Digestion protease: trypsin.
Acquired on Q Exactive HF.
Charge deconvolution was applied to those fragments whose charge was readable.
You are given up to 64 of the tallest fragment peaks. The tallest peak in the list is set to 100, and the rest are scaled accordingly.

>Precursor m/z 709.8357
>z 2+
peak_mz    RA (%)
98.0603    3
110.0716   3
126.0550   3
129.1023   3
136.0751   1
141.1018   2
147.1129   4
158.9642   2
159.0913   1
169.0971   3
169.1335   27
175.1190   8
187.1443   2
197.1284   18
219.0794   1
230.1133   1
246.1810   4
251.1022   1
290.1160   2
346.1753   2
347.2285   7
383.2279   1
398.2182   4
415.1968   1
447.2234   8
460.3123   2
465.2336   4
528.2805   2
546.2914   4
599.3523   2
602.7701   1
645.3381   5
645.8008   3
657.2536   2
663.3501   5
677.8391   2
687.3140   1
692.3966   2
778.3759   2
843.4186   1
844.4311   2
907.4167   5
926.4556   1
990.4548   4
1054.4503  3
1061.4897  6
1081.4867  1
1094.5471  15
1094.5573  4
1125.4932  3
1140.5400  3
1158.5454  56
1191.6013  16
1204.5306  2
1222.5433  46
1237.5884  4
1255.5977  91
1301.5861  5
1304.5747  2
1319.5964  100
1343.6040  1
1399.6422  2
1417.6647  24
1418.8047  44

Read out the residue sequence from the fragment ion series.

From precursor m/z 709.8357 and charge 2+, the neutral mass comes to 1417.657 Da.

y ions, from the C-terminus, starting at water plus a proton (19.018):
y1 175.1190: +156.1012 = R
y 663.3501: +488.2311 = an unresolved gap
y 778.3759: +115.0258 = D
y 907.4167: +129.0408 = E
y 1054.4503: +147.0336 = M(+15.99)
y 1125.4932: +71.0429 = A
y 1222.5433: +97.0501 = P
y 1319.5964: +97.0531 = P
Between the last y ion and the whole peptide (MH+): 99.07 = V

Putting the steps together: VPPAM[Oxidation]ED(488.2311 Da)R. This is not a full sequence.

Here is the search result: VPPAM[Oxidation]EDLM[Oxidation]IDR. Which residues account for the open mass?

The gap of 488.2311 is LM[Oxidation]ID, calculated 488.230.
The peptide's calculated mass is 1417.658 Da.

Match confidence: very strong
Marked peaks: 1319.5964 (y(11)); 1255.5977 (y(11)-CH4SO); 1158.5454 (y(10)-CH4SO); 1222.5433 (y(10)); 169.1335 (a(2)); 197.1284 (b(2)); 175.1190 (y(1)); 1061.4897 (y(9)-CH4SO); 663.3501 (y(5)); 907.4167 (y(7)); 1301.5861 (y(11)-H2O); 645.3381 (y(5)-H2O); 990.4548 (y(8)-CH4SO); 1054.4503 (y(8)); 1125.4932 (y(9)); 599.3523 (y(5)-CH4SO); 778.3759 (y(6)); 657.2536 (int. PPAM[Oxidation]ED); 677.8391 (prec-CH4SO++); 1204.5306 (y(10)-H2O); 843.4186 (y(7)-CH4SO); 602.7701 (y(10)-H2O++)